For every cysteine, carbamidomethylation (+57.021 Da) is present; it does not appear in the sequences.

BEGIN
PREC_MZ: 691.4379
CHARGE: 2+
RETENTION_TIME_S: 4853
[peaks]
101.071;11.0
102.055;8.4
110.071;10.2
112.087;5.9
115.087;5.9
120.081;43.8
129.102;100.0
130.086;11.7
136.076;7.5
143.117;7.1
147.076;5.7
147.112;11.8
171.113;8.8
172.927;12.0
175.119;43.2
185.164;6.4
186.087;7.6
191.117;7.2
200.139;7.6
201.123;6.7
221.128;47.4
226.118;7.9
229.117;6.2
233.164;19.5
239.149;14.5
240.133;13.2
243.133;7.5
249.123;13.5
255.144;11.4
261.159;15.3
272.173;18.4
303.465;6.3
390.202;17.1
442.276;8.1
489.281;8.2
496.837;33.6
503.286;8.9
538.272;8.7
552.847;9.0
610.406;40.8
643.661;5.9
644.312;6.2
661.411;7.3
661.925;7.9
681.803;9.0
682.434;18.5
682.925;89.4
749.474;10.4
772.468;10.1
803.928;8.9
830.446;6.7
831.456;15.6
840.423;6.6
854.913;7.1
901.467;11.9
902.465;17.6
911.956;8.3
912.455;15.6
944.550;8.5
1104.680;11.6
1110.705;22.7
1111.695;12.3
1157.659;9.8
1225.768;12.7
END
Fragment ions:
mz,ion
175.119,y1
272.173,y2
610.406,y5
496.837,y8++
261.159,b2
390.202,b3
503.286,b4
772.468,b6
1110.705,b9
255.144,y2-NH3
749.474,y6-NH3
1104.680,y9-NH3
552.847,y9-NH3++
233.164,a2
682.434,precursor-H2O++
682.925,precursor-NH3++
243.133,int. LE
102.055,Imm-E
112.087,Imm-R-NH3
120.081,Imm-F
Peptide matches:
  FLELLRPLKPR 0.99
Mods: none; Chemical formula: C66H112N18O14; Theoretical neutral mass: 1380.8605 Da; Mass error: +0.5 ppm; Matched intensity: 45%; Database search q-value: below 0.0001; Order not fixed by the main ion series: F1-L2, L5-R6, P7-K9

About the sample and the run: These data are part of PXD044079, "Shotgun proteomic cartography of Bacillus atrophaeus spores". Biological source: Bacillus atrophaeus ATCC 9372. Recorded for this sample: strain: ATCC 9372; material: spores; extract: SDS-PAGE single band, trypsin digest. The proteins underwent trypsin digestion. Instrument = Q Exactive HF.